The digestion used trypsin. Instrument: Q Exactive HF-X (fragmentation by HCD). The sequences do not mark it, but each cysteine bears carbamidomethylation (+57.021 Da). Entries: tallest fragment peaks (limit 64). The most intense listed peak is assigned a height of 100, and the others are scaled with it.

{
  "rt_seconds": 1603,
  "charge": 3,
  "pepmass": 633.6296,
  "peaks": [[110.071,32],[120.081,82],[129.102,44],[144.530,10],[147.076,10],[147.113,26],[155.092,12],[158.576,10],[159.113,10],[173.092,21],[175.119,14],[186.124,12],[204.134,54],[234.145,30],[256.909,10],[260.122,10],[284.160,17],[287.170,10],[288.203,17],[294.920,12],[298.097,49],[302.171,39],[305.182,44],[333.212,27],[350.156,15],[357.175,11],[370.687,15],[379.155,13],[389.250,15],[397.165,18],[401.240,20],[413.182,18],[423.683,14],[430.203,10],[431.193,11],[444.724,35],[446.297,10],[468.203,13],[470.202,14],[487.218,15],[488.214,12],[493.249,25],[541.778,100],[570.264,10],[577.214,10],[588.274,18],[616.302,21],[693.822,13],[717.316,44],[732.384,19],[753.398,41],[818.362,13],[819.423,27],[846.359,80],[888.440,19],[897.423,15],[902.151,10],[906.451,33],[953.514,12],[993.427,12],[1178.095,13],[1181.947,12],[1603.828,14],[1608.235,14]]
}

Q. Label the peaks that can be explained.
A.
  147.113 y1
  389.250 y2
  732.384 y5
  819.423 y6
  906.451 y7
  430.203 b4
  588.274 b6
  717.316 b7
  846.359 b8
  423.683 b8^2
  993.427 b9
  129.102 y1-H2O
  888.440 y7-H2O
  444.724 y7-H2O^2
  413.182 b4-NH3
  470.202 b5-NH3
  570.264 b6-H2O
  350.156 b7-H2O^2
  488.214 b9-H2O^2
  818.362 a8
  487.218 internal-DEK[+114.0429]
  120.081 F immonium

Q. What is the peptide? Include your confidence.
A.
1) RGSEGTEEFSSVDEK[+114.0429]K	0.99

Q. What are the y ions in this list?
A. y1, y2, y5, y6 and y7.

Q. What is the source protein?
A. Uridine permease (NCS1, A0A1C9U6B3), residues 535 to 550 (not unique: other genes encoding it, 1).